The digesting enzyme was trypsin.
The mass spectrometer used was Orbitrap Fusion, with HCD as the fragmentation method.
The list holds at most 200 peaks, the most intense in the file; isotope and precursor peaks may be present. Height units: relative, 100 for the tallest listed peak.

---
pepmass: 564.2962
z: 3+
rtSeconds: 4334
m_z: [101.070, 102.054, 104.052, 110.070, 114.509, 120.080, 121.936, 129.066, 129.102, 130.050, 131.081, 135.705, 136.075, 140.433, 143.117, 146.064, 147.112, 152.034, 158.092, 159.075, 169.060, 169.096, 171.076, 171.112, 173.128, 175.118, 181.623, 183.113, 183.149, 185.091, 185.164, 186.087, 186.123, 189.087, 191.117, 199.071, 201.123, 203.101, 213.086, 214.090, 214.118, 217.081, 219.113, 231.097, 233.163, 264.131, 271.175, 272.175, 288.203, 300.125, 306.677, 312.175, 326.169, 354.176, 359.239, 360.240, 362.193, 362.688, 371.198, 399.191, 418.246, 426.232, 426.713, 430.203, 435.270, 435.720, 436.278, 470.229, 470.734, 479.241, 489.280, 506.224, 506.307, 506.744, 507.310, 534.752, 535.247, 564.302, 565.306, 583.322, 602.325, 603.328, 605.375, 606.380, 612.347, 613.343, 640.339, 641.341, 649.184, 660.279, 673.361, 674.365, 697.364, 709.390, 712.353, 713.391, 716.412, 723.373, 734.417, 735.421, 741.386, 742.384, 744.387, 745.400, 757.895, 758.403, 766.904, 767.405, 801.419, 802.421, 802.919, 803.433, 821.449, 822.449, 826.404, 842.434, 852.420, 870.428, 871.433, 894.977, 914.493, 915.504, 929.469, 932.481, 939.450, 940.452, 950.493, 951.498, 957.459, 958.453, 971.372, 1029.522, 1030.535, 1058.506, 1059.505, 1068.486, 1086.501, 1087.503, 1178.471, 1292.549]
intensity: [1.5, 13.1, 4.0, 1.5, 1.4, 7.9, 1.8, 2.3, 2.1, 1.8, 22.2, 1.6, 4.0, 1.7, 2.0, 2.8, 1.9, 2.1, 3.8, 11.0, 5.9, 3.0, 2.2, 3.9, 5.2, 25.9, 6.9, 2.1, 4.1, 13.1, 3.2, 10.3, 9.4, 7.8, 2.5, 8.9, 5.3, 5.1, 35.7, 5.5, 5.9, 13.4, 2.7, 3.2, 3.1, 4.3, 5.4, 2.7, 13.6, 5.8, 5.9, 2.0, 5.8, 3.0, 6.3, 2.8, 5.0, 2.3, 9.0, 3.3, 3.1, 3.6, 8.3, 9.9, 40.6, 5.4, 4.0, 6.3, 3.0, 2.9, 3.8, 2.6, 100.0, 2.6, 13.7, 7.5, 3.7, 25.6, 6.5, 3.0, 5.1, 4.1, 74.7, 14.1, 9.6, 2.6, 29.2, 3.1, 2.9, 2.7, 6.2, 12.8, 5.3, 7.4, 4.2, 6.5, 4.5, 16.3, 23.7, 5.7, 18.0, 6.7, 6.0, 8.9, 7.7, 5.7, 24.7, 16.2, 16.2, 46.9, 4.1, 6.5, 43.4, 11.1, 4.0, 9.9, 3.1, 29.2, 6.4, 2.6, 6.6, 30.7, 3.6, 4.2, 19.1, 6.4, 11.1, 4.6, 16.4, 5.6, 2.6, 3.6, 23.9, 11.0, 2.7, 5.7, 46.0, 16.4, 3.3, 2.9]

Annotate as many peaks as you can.
175.118: y1, 288.203: y2, 435.270: y3, 506.307: y4, 605.375: y5, 734.417: y6, 821.449: y7, 950.493: y8, 709.390: y12++, 766.904: y13++, 802.421: y14++, 159.075: b2, 430.203: b4, 264.131: b5++, 640.339: b6, 741.386: b7, 371.198: b7++, 870.428: b8, 435.720: b8++, 957.459: b9, 1086.501: b10, 158.092: y1-NH3, 271.175: y2-NH3, 418.246: y3-NH3, 489.280: y4-NH3, 716.412: y6-H2O, 932.481: y8-H2O, 757.895: y13-H2O++, 723.373: b7-H2O, 362.193: b7-H2O++, 852.420: b8-H2O, 426.713: b8-H2O++, 939.450: b9-H2O, 470.229: b9-H2O++, 1068.486: b10-H2O, 534.752: b10-H2O++, 535.247: b10-NH3++, 131.081: a2, 612.347: a6, 713.391: a7, 842.434: a8, 929.469: a9, 1058.506: a10, 143.117: internal VA-CO, 171.112: internal VA, 189.087: internal ES-CO, 191.117: internal AF-CO, 199.071: internal ES-H2O, 203.101: internal TE-CO, 213.086: internal TE-H2O, 217.081: internal ES, 219.113: internal AF, 231.097: internal TE, 102.054: imm. E, 120.080: imm. F, 214.090: internal TE-H2O M+1, 436.278: y3 M+1, 470.734: b9-H2O++ M+1, 507.310: y4 M+1, 606.380: y5 M+1, 641.341: b6 M+1, 735.421: y6 M+1, 742.384: b7 M+1, 758.403: y13-H2O++ M+1, 767.405: y13++ M+1, 802.919: y14++ M+1, 822.449: y7 M+1, 871.433: b8 M+1, 940.452: b9-H2O M+1, 951.498: y8 M+1, 1059.505: a10 M+1, 1087.503: b10 M+1

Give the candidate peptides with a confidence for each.
SADRPLTESEVAFLR [near certain]

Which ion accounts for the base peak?
The m/z 506.307 peak is y4, meaning the last 4 residues (AFLR), charge 1+.

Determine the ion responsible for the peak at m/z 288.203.
Ion: y2. m/z: 288.203. Corresponds to the last 2 residues (LR), charge 1+.